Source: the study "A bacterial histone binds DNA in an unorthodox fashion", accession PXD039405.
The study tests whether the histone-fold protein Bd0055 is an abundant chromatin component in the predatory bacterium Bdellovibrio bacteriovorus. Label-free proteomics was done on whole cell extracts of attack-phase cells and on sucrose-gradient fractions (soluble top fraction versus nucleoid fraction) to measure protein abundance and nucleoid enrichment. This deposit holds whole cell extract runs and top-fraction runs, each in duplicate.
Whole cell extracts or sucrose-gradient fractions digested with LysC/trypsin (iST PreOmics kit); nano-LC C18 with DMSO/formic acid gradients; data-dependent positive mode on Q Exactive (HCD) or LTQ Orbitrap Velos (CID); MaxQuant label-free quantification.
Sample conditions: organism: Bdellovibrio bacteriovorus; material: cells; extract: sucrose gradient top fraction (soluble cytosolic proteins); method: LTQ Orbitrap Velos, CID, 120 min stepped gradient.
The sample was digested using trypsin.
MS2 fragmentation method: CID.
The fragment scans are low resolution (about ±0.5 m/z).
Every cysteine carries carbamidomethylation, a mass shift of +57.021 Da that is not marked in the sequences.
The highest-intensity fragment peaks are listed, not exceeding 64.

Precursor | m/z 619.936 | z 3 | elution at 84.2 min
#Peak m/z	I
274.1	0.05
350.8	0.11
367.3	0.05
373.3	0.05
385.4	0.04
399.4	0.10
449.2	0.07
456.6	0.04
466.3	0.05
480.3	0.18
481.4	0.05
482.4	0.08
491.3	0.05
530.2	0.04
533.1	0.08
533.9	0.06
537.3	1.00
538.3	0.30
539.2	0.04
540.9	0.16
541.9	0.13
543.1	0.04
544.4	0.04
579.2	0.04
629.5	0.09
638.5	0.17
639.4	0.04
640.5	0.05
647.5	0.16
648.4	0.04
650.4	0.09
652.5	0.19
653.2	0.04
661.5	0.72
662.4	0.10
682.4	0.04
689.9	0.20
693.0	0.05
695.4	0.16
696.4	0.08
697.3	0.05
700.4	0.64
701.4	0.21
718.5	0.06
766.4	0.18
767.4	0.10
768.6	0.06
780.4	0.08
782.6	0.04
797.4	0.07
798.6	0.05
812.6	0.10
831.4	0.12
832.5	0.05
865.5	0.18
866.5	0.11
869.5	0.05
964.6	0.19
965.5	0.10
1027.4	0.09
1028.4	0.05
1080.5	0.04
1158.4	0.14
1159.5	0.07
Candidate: GGDHVIAM[+15.9949]DDMYGGTFR
How sure: 99%
Molecular formula: C78H116N22O27S2; Calculated mass: 1856.7822 Da; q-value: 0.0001; Observed mass: 1856.786 Da; Residues the ladder does not order: G1-H4, T15-R17
Marked peaks: 350.8 y6++; 367.3 b4; 399.4 b8++; 466.3 b5; 480.3 y4; 481.4 y4 13C; 537.3 y5; 538.3 y5 13C; 579.2 b6; 640.5 y11++; 650.4 b7; 652.5 b12-H2O++; 661.5 b12++; 682.4 y6-H2O; 689.9 b13++; 700.4 y6; 701.4 y6 13C; 718.5 b14++; 797.4 b8; 831.4 y7; 832.5 y7 13C; 1027.4 b10; 1028.4 b10 13C; 1158.4 b11; 1159.5 b11 13C